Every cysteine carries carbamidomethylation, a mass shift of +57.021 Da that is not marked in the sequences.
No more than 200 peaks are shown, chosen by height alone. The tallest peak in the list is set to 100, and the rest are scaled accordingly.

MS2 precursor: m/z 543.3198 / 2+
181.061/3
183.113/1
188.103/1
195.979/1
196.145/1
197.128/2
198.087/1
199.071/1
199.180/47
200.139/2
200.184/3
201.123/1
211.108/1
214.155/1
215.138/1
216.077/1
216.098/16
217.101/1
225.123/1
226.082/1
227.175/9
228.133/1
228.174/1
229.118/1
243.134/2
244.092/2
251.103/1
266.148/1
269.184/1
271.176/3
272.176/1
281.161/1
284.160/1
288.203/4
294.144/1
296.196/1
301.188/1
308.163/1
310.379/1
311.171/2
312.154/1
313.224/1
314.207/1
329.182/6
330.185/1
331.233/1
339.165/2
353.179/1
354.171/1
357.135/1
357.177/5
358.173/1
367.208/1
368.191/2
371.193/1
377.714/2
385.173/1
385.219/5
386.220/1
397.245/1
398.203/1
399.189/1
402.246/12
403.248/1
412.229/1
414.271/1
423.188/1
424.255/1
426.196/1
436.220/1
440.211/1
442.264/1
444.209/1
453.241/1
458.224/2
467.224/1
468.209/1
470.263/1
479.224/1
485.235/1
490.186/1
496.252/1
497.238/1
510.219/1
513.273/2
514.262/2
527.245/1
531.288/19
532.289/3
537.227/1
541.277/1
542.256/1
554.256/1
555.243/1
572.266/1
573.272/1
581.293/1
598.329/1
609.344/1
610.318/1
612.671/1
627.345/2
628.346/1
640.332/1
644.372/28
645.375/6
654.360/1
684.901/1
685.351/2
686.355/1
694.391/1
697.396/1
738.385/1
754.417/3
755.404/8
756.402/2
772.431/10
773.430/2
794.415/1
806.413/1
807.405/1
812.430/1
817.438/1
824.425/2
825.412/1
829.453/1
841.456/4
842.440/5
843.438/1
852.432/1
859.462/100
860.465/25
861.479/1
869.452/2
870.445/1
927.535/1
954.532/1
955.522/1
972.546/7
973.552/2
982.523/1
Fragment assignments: 288.203 -> y2, 402.246 -> y3, 531.288 -> y4, 266.148 -> y4++, 644.372 -> y5, 772.431 -> y6, 859.462 -> y7, 972.546 -> y8, 227.175 -> b2, 314.207 -> b3, 442.264 -> b4, 271.176 -> y2-NH3, 385.219 -> y3-NH3, 513.273 -> y4-H2O, 514.262 -> y4-NH3, 627.345 -> y5-NH3, 754.417 -> y6-H2O, 755.404 -> y6-NH3, 377.714 -> y6-H2O++, 841.456 -> y7-H2O, 842.440 -> y7-NH3, 954.532 -> y8-H2O, 955.522 -> y8-NH3, 296.196 -> b3-H2O, 424.255 -> b4-H2O, 199.180 -> a2, 414.271 -> a4, 183.113 -> int. IS-H2O, 188.103 -> int. SQ-CO, 198.087 -> int. SQ-H2O, 200.139 -> int. NL-CO, 201.123 -> int. IS, 215.138 -> int. IE-CO, 216.098 -> int. SQ, 225.123 -> int. IE-H2O, 226.082 -> int. EN-H2O, 228.133 -> int. NL, 243.134 -> int. IE, 244.092 -> int. EN, 311.171 -> int. ISQ-H2O, 329.182 -> int. ISQ, 339.165 -> int. IEN-H2O, 353.179 -> int. QIE-H2O, 357.177 -> int. IEN, 371.193 -> int. QIE, 458.224 -> int. SQIE, 470.263 -> int. IENL, 485.235 -> int. QIEN, 200.184 -> a2 iso1, 217.101 -> int. SQ iso1, 330.185 -> int. ISQ iso1, 386.220 -> y3-NH3 iso1, 403.248 -> y3 iso1, 532.289 -> y4 iso1, 628.346 -> y5-NH3 iso1, 645.375 -> y5 iso1, 756.402 -> y6-NH3 iso1, 773.430 -> y6 iso1, 843.438 -> y7-NH3 iso1, 860.465 -> y7 iso1, 973.552 -> y8 iso1
Call: LISQIENLR (high, 99%)
Chemical formula: C47H84N14O15
Mass error: +0.9 ppm
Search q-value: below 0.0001
From protein: Uncharacterized protein (LMXM_34_3720, E9B6Q0)
Measured neutral mass: 1084.625 Da
Order taken from the database: L8-R9

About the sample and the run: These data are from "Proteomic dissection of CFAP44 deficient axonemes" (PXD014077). The sample originates from Leishmania mexicana MHOM/GT/2001/U1103. The sample: strain: MHOM/GT/2001/U1103 Cas9 T7; material: flagellar skeletons (axonemes) of promastigotes; genotype: parental (Cas9 T7); extract: detergent- and salt-insoluble flagellar skeleton fraction. Protein digestion was performed with trypsin. Precursors were fragmented using HCD; instrument: Q Exactive.